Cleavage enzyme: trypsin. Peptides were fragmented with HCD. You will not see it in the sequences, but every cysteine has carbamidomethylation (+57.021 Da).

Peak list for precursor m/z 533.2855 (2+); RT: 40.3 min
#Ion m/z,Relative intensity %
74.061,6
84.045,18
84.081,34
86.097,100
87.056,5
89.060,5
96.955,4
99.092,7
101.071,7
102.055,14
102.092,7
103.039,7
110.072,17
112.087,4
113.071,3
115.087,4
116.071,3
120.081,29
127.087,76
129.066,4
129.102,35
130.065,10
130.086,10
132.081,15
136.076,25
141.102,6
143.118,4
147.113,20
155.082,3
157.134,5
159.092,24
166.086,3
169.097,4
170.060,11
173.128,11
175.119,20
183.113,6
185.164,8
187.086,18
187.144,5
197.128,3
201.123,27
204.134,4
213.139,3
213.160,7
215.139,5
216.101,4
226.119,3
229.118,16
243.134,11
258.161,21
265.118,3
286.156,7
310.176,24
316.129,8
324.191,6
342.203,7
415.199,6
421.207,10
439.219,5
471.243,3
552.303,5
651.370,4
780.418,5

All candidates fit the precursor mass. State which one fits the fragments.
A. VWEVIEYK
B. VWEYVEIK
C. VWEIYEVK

Answer: A

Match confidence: near certain, 99%
Assigned peaks:
84.045,immonium E-H2O
84.081,immonium K-NH3
86.097,immonium L/I
102.055,immonium E
129.102,y1-H2O
130.086,y1-NH3
136.076,immonium Y
147.113,y1
159.092,immonium W
258.161,a2
286.156,b2
310.176,y2
324.191,internal EVI-H2O
342.203,internal EVI
415.199,b3
421.207,y3-H2O
439.219,y3
471.243,internal EVIE
552.303,y4
651.370,y5
780.418,y6